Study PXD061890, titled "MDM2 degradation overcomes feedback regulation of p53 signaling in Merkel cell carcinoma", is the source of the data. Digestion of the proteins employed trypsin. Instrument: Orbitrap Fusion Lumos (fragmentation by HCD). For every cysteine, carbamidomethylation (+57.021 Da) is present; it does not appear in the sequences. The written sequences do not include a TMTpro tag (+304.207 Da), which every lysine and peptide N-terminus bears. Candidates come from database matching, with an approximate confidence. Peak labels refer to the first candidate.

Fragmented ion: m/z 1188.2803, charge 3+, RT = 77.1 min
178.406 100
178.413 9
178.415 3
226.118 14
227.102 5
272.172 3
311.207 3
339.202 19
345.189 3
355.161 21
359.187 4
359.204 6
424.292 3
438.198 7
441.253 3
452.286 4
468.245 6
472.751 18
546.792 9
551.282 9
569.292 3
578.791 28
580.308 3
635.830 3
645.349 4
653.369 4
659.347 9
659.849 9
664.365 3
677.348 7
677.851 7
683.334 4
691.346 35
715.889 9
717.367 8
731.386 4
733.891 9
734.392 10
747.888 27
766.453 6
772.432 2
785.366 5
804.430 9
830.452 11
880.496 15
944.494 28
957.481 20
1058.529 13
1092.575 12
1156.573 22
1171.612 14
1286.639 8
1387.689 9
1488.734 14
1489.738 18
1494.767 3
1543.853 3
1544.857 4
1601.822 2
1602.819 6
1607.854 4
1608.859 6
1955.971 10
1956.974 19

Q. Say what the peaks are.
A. 226.118 -> PQ internal, 227.102 -> PE internal, 272.172 -> y2, 339.202 -> PQL internal, 355.161 -> PEQ internal, 359.187 -> b3^2, 359.204 -> y3, 438.198 -> PDPQ internal, 452.286 -> PQLI internal, 468.245 -> IPEQ internal, 472.751 -> b5^2, 551.282 -> PDPQL internal, 569.292 -> PEQIT internal, 578.791 -> b7^2, 580.308 -> b2, 653.369 -> b3-CH4SO, 664.365 -> PDPQLI internal, 691.346 -> b9^2, 717.367 -> b3, 731.386 -> y6, 747.888 -> b10^2, 766.453 -> b4-CH4SO, 804.430 -> b11^2, 830.452 -> b4, 880.496 -> b5-CH4SO, 944.494 -> b5, 957.481 -> y8, 1058.529 -> y9, 1092.575 -> b7-CH4SO, 1156.573 -> b7, 1171.612 -> y10, 1286.639 -> y11, 1387.689 -> y12, 1488.734 -> y13, 1489.738 -> y13 isotope, 1494.767 -> b10, 1543.853 -> b11-CH4SO, 1544.857 -> b11-CH4SO isotope, 1601.822 -> y14, 1602.819 -> b25^2, 1607.854 -> b11, 1608.859 -> b11 isotope, 1955.971 -> y17, 1956.974 -> y17 isotope

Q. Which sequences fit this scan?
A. M[+15.9949]QHLNPDPQLIPEQITTDITPECLVSPR 99%

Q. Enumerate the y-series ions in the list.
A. y2, y3, y6, y8, y9, y10, y11, y12, y13, y14 and y17.

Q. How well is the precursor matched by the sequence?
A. Taking 1188.2783 as the calculated m/z, the error equals +1.6 ppm.